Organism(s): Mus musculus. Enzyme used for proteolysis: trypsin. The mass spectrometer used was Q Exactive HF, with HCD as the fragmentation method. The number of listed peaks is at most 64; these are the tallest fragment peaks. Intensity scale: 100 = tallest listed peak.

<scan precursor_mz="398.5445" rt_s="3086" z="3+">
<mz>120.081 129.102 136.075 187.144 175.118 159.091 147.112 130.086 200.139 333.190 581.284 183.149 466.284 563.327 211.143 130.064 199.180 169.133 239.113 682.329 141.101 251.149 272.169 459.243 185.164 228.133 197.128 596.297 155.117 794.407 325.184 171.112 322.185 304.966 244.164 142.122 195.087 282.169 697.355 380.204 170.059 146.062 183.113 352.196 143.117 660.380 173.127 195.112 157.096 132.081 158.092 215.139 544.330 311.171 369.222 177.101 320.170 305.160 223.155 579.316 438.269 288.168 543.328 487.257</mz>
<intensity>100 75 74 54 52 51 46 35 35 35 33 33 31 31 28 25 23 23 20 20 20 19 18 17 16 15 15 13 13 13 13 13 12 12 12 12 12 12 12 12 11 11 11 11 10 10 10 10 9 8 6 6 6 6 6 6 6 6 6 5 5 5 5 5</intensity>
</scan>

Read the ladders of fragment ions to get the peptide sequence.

The precursor has m/z 398.5445 and charge 3+, which gives a neutral mass of 1192.612 Da.

For the y series, read from the C-terminus and start from water plus a proton (19.018):
y1 175.118: +156.100 = R
y2 322.185: +147.067 = F
y3 459.243: +137.058 = H
y4 596.297: +137.054 = H
y5 697.355: +101.058 = T
y6 794.407: +97.052 = P
Last y ion to MH+: 399.21 = an open gap

Sequence with mass gaps: <gap 399.21>PTHHFR.

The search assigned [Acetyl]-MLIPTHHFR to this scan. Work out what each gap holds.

The gap of 399.21 is [Acetyl]-MLI, calculated 399.219.
Peptide mass: 1192.618 Da (calculated).

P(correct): 99%
Labelled peaks:
immonium F 120.081
a1 146.062
y1-NH3 158.092
y1 175.118
y2-NH3 305.160
y2 322.185
y3 459.243
y4 596.297
y5 697.355
y6 794.407
Likely co-fragmented peptide: NLPLPPPPPPR [z=3] - b2 228.133, y2 272.169, b3 325.184, y3 369.222, b4 438.269, y5 563.327, y6 660.380